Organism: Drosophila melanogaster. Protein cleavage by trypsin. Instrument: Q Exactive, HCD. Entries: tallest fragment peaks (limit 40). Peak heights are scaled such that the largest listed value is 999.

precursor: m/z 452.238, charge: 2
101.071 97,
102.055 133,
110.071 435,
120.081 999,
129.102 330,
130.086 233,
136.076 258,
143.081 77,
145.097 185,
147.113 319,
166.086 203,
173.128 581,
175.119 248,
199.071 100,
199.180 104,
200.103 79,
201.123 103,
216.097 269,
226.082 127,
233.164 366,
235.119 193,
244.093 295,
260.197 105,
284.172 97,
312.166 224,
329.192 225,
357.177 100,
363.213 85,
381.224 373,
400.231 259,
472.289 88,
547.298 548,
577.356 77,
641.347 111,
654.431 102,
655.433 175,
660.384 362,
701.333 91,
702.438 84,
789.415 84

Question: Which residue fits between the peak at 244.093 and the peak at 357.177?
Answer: The spacing of 113.084 matches leucine or isoleucine (L/I), whose residue mass is 113.084.

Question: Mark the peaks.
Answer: [(175.119, "y1"), (329.192, "y3"), (400.231, "y4"), (547.298, "y5"), (660.384, "y6"), (244.093, "b2"), (357.177, "b3"), (312.166, "y3-NH3"), (226.082, "b2-H2O"), (216.097, "a2"), (102.055, "E immonium"), (120.081, "F immonium")]

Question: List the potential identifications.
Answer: NELFAPGR (almost certain)

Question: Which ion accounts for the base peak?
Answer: Peak at m/z 120.081, assigned F immonium: the immonium ion of phenylalanine.

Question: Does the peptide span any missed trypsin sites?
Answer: Missed sites: 0.